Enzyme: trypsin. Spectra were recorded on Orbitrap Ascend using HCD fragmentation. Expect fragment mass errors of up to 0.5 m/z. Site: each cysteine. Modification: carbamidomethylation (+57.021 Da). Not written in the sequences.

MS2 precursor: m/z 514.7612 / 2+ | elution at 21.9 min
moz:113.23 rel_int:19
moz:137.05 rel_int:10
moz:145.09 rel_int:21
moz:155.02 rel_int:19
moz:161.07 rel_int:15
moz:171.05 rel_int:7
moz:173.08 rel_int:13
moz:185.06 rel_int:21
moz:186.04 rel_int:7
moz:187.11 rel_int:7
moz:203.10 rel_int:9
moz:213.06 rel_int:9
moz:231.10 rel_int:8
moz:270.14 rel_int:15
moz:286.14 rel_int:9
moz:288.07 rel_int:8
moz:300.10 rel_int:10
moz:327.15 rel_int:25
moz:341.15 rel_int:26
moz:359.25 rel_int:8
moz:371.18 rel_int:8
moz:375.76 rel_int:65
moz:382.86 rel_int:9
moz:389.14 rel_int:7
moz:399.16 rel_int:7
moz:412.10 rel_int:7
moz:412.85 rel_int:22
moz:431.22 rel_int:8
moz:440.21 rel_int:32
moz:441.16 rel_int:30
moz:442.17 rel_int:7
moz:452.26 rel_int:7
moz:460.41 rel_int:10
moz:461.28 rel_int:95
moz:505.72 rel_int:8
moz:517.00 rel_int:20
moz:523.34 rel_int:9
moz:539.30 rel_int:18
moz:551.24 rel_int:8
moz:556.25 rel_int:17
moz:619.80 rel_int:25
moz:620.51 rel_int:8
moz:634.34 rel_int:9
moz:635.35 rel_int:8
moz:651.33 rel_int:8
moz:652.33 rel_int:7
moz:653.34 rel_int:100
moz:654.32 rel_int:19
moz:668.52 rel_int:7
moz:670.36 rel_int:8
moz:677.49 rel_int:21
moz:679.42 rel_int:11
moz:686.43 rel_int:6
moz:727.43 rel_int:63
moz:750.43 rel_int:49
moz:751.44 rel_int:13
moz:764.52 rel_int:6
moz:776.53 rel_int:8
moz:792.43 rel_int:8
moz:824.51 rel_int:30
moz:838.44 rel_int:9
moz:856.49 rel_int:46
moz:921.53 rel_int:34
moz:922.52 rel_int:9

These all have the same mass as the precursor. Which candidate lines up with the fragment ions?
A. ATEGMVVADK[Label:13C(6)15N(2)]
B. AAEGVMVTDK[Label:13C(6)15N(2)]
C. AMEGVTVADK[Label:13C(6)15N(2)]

ATEGMVVADK[Label:13C(6)15N(2)], listed as A.

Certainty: 0.99
Annotated peaks: {"137.05": "y1-H2O", "145.09": "a2", "155.02": "b2-H2O or y1", "173.08": "b2", "270.14": "y2", "341.15": "y3 or b4-H2O", "359.25": "b4", "440.21": "y4", "505.72": "prec-H2O++", "539.30": "y5", "653.34": "y6-NH3", "654.32": "y6-NH3 iso1", "727.43": "y7", "838.44": "y8-H2O", "856.49": "y8"}